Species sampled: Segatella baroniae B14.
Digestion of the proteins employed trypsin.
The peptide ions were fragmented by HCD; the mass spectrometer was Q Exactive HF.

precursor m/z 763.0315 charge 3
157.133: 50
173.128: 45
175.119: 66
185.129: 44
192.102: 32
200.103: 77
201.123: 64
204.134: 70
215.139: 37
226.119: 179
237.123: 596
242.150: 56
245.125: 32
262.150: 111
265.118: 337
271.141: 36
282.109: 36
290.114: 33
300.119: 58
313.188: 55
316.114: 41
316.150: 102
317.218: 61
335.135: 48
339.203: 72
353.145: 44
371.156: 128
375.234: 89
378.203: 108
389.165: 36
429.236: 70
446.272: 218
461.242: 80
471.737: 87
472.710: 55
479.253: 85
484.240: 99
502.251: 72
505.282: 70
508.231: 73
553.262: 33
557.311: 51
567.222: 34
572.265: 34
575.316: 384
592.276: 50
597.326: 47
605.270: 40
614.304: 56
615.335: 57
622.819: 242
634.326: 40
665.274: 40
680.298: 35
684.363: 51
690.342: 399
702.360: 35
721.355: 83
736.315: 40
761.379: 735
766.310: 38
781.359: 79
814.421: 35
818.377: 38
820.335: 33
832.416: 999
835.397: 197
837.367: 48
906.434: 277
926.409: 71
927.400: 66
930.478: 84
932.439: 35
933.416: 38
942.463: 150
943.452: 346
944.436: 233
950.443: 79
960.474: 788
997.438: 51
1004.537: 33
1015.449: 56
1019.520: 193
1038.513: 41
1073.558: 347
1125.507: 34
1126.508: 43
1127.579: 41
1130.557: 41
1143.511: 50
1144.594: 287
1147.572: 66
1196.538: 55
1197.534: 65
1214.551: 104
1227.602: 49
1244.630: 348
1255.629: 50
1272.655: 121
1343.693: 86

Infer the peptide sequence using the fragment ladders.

The neutral mass is 2286.073 Da for the 3+ precursor at m/z 763.0315.

From a start of water plus a proton (19.018), the y ions read from the C-terminal end:
y1 175.119: +156.101 = R
y2 262.150: +87.031 = S
y3 375.234: +113.084 = L/I
y4 446.272: +71.038 = A
y5 575.316: +129.044 = E
y6 690.342: +115.026 = D
y7 761.379: +71.037 = A
y8 832.416: +71.037 = A
y9 960.474: +128.058 = Q
y10 1073.558: +113.084 = L/I
y11 1144.594: +71.036 = A
y12 1272.655: +128.061 = Q
y13 1343.693: +71.038 = A
The gap from the last y ion to the whole peptide (MH+) is 943.39, which corresponds to residues not identified by this step

With a proton (1.007) as the starting point, the b ladder from the N-terminus reads:
b2 265.118: +264.111 = possibly T + Y
b3 378.203: +113.085 = L/I
b4 479.253: +101.050 = T
b? 781.359: +302.106 = residues not identified by this step
b? 1015.449: +234.090 = possibly A + Y, or F + S
b? 1143.511: +128.062 = Q
b? 1214.551: +71.040 = A

Between the cleavages of b 781.359 and y 1343.693, by the precursor mass: 163.04 = Y

Result: [264.111 Da]LT[302.106 Da]YAQALQAADEALSR, incomplete where a mass is shown. Each L may be isoleucine.

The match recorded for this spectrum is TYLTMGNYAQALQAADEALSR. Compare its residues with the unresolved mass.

264.111: TY, 264.111 by calculation
302.106: MGN, 302.105 by calculation
Calculated mass 2286.095 Da; observed 2286.073 Da.

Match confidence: highly likely, 90%
Peaks accounted for: 157.133: internal AL-CO, 173.128: internal LS-CO, 175.119: y1+, 185.129: internal AL, 200.103: internal AQ, 201.123: internal LS, 215.139: internal LT, 237.123: a2+, 242.150: internal LQ, 245.125: y2-NH3+, 262.150: y2+, 265.118: b2+, 271.141: internal AQA, 290.114: internal TMG, 313.188: internal QAL, 316.114: internal ADE, 335.135: internal GNY, 375.234: y3+, 378.203: b3+, 446.272: y4+, 461.242: b4-H2O+, 471.737: y9-H2O++, 479.253: b4+, 575.316: y5+, 592.276: b5-H2O+, 690.342: y6+, 761.379: y7+, 781.359: b7+, 832.416: y8+, 926.409: b8-H2O+, 927.400: b8-NH3+, 942.463: y9-H2O+, 943.452: y9-NH3+, 960.474: y9+, 997.438: b9-H2O+, 1015.449: b9+, 1073.558: y10+, 1125.507: b10-H2O+, 1126.508: b10-H2O+ isotope, 1127.579: y11-NH3+, 1143.511: b10+, 1144.594: y11+, 1196.538: b11-H2O+, 1197.534: b11-NH3+, 1214.551: b11+, 1255.629: y12-NH3+, 1272.655: y12+, 1343.693: y13+
Probably mixed in: ESTALLSLDIPQLANSEGMLGK [z=3] - 204.134: y2+, 317.218: y3+, 389.165: b4+, 502.251: b5+, 505.282: y5+, 615.335: b6+, 634.326: y6+, 721.355: y7+, 835.397: y8+, 906.434: y9+, 930.478: b9+, 1019.520: y10+, 1147.572: y11+, 1244.630: y12+